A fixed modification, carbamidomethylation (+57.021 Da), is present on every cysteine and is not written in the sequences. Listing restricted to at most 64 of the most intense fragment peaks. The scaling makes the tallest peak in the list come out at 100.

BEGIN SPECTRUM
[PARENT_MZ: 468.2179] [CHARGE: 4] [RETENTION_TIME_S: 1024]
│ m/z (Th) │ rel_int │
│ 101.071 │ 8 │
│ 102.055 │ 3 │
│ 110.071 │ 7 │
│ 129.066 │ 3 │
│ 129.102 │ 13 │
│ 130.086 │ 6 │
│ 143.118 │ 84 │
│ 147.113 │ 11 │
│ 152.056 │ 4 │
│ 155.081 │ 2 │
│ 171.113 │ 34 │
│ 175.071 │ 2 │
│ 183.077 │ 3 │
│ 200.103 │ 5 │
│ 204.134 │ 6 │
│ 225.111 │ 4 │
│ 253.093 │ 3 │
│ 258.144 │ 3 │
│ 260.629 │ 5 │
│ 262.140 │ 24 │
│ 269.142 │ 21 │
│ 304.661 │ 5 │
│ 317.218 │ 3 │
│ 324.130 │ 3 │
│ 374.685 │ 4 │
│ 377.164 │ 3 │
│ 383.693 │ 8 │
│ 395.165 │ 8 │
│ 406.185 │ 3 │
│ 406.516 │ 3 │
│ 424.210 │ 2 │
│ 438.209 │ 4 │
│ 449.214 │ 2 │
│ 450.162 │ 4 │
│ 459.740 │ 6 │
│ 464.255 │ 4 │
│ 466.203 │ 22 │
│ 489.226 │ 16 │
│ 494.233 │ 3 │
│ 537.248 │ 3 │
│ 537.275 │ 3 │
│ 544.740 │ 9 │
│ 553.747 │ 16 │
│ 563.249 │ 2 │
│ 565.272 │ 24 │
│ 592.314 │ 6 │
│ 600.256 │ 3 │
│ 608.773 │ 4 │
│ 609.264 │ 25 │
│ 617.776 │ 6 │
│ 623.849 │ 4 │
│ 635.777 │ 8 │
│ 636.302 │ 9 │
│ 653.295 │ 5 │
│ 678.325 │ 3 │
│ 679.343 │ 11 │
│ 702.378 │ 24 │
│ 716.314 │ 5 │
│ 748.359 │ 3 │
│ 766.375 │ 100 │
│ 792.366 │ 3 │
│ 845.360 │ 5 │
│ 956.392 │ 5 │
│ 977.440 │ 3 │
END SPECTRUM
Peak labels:
- Imm-Q, 101.071
- Imm-E, 102.055
- Imm-H, 110.071
- y1-18, 129.102
- y1-17, 130.086
- y1, 147.113
- y2, 262.140
- internal AHD, 324.130
- y3, 377.164
- b4, 395.165
- a5, 438.209
- b5, 466.203
- y8(2+), 489.226
- a6, 537.275
- y9-18(2+), 544.740
- y9(2+), 553.747
- b6, 565.272
- y10-18(2+), 608.773
- y10-17(2+), 609.264
- y10(2+), 617.776
- b7, 636.302
- y11(2+), 653.295
- y6, 792.366
- y8, 977.440
Rank 1: AAHDAVAQEGQCRVDDK (99%)
Elemental formula: C74H120N26O29S
Monoisotopic mass: 1868.8435 Da
Intensity explained: 37%
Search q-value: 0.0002
Peptide ends: one end was not made by the enzyme

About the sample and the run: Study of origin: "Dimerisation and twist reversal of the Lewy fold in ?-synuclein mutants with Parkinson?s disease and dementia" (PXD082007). Species: Homo sapiens. The sample: material: brain; extract: sarkosyl-insoluble fraction; method: label-free LC-MS/MS, Q Exactive Plus. The peptides result from digestion with trypsin. How were the ions fragmented? By HCD.